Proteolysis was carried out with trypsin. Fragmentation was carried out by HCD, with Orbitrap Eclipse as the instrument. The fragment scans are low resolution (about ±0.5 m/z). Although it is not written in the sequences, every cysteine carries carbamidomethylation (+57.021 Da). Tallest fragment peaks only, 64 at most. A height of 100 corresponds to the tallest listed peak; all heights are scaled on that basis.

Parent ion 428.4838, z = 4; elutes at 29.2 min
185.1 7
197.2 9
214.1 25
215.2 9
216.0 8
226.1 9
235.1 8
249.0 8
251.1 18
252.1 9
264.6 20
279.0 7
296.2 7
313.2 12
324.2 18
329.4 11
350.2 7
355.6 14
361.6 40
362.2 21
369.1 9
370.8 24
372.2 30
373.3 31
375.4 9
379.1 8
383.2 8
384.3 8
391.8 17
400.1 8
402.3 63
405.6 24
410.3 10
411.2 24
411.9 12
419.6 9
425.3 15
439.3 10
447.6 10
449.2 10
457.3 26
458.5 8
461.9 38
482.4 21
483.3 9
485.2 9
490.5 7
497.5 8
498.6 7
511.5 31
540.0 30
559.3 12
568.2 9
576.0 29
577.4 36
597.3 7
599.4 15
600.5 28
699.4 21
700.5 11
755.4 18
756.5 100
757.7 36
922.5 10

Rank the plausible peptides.
MMGHRPVLVLSQNTK
Conf.: very strong, 99%

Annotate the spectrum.
235.1 a2; 362.2 y3; 379.1 b10^3; 405.6 b7^2; 457.3 b4; 461.9 b8^2; 490.5 y4; 511.5 b9^2; 568.2 b10^2; 577.4 y5; 922.5 b8

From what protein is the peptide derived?
T-complex protein 1 subunit gamma (Cct3, P80318), residues 1 to 15; it is shared, with other genes numbering 1.

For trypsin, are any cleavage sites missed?
No missed cleavages.

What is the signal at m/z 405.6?
The peak at m/z 405.6 is b7^2: the first 7 residues (MMGHRPV), charge 2+.